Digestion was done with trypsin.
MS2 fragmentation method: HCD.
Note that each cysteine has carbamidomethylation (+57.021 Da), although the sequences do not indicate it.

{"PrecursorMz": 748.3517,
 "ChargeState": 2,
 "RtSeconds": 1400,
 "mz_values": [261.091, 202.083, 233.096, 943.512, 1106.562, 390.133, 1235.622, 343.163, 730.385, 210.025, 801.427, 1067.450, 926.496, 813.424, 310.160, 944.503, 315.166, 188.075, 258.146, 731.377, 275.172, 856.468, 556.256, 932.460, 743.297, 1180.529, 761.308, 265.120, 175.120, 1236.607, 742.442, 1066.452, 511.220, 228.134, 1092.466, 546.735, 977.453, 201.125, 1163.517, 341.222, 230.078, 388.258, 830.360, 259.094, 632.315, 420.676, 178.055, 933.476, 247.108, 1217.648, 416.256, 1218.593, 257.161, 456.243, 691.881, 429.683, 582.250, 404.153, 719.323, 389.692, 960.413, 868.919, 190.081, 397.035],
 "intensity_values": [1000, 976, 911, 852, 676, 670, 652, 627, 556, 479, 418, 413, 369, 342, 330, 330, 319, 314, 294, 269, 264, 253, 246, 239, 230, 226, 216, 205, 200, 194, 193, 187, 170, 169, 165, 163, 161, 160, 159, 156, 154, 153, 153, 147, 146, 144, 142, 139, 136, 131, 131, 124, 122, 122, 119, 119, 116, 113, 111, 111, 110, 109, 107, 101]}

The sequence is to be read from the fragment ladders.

The neutral mass of the precursor (m/z 748.3517, 2+) is 1494.689 Da.

Start at 19.018 (water plus a proton) and follow the y series from the C-terminus:
y2 275.172: +256.154 = a gap, perhaps K + Q
y3 388.258: +113.086 = L/I
y4 742.442: +354.184 = K(+226.08)
y5 856.468: +114.026 = N
y6 943.512: +87.044 = S
y7 1106.562: +163.050 = Y
y8 1235.622: +129.060 = E
Step from the final y ion to the whole peptide (MH+): 260.07 = a gap, perhaps E + M

From the N-terminus, the b series, with one proton (1.007) as its origin:
b2 261.091: +260.084 = a gap, perhaps E + M
b3 390.133: +129.042 = E

The steps fix <260.084>EYSNK(bio)L<256.154>, where a mass stands for residues that they leave open. Read L as L or I.

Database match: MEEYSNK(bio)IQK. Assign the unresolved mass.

ME weighs 260.083, for the gap of 260.084.
QK weighs 256.154, for the gap of 256.154.
Total: 1494.685 Da calculated, 1494.689 Da from the precursor.

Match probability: 0.90
Matched peaks:
261.091 b2
233.096 a2
943.512 y6
1106.562 y7
390.133 b3
1235.622 y8
258.146 y2-17
275.172 y2
856.468 y5
556.256 internal SNK(bio)
742.442 y4
388.258 y3
1218.593 y8-17
257.161 y2-18
719.323 internal YSNK(bio)